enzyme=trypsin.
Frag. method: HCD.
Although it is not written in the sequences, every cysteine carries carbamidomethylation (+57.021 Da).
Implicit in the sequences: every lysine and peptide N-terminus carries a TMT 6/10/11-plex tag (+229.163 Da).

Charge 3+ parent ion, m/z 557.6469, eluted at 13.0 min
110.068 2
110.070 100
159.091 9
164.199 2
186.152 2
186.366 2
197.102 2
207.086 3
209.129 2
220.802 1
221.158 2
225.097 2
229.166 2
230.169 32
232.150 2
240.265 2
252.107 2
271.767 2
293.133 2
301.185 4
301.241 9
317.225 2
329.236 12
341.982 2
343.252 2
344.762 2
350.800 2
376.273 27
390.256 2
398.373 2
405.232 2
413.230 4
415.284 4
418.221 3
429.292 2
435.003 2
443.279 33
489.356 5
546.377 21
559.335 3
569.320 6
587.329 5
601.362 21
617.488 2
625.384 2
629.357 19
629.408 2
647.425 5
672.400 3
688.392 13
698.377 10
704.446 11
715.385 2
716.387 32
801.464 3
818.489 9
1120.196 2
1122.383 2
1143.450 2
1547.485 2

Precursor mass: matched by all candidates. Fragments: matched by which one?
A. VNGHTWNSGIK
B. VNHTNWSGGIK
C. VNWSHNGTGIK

Candidate C: VNWSHNGTGIK. b and y ions with a match: 5 for A, 5 for B and 10 for C.

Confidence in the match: 0.99
Interpreted peaks: 110.070 is imm(H) | 159.091 is imm(W) | 197.102 is int SH-28 | 207.086 is int SH-18 | 225.097 is int SH | 230.169 is whole tag | 252.107 is int HN | 301.241 is a1 | 329.236 is b1 | 376.273 is y1 | 415.284 is a2 | 418.221 is b5-18(2+) | 443.279 is b2 | 489.356 is y2 | 546.377 is y3 | 601.362 is a3 | 629.357 is b3 | 629.408 is y4-18 | 647.425 is y4 | 688.392 is a4 | 698.377 is b4-18 | 704.446 is y5 | 716.387 is b4 | 801.464 is y6-17 | 818.489 is y6